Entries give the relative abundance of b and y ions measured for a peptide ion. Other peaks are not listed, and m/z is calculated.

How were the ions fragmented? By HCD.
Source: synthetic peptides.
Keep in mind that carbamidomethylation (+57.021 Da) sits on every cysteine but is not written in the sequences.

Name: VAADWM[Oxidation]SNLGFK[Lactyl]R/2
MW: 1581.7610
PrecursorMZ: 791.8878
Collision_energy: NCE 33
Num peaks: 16
171.113 58 b2
175.119 43 y1
242.150 11 b3
357.177 17 b4
375.235 18 y2
522.303 12 y3
543.256 5 b5
579.325 71 y4
613.803 3 y9^2+
692.409 27 y5
806.452 25 y6
893.484 100 y7
1040.519 35 y8
1226.599 16 y9
1341.626 12 y10
1412.663 10 y11

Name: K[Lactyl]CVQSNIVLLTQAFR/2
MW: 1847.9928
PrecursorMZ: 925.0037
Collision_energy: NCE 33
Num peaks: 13
175.119 21 y1
322.187 9 y2
393.224 10 y3
521.283 14 y4
622.331 46 y5
735.415 43 y6
848.499 63 y7
947.567 87 y8
1060.651 39 y9
1174.694 42 y10
1261.726 100 y11
1389.785 81 y12
1488.853 68 y13

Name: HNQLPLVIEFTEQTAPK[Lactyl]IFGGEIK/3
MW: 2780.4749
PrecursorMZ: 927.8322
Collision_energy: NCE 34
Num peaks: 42
147.113 6 y1
247.130 1 b4^2+
252.109 10 b2
260.197 10 y2
295.656 4 b5^2+
352.198 3 b6^2+
380.168 11 b3
389.239 1 y3
401.732 16 b7^2+
446.261 5 y4
458.274 11 b8^2+
493.252 45 b4
503.282 20 y5
522.795 8 b9^2+
530.805 19 y9^2+
566.324 3 y10^2+
590.305 3 b5
596.330 1 b10^2+
646.854 3 b11^2+
650.351 33 y6
703.389 26 b6
763.435 20 y7
802.457 62 b7
825.928 1 b14^2+
915.541 28 b8
963.551 6 y8
1044.584 32 b9
1060.604 100 y9
1096.596 1 y19^2+
1131.641 31 y10
1191.652 10 b10
1232.688 20 y11
1292.700 4 b11
1360.747 5 y12
1421.742 6 b12
1489.790 4 y13
1549.801 2 b13
1590.837 3 y14
1650.849 1 b14
1721.886 3 b15
1737.906 1 y15
1866.948 1 y16

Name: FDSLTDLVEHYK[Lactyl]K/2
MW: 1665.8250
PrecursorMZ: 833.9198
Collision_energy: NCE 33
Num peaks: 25
147.113 33 y1
263.103 74 b2
347.229 47 y2
350.135 82 b3
494.777 4 y7^2+
510.292 43 y3
552.290 4 y8^2+
564.266 9 b5
602.814 21 y9^2+
647.351 53 y4
659.356 7 y10^2+
679.293 6 b6
702.872 5 y11^2+
760.386 8 y12^2+
776.394 46 y5
792.377 4 b7
875.462 58 y6
988.546 42 y7
1103.573 62 y8
1157.547 8 b10
1204.621 100 y9
1317.705 14 y10
1404.737 17 y11
1519.764 5 y12
1520.727 10 b12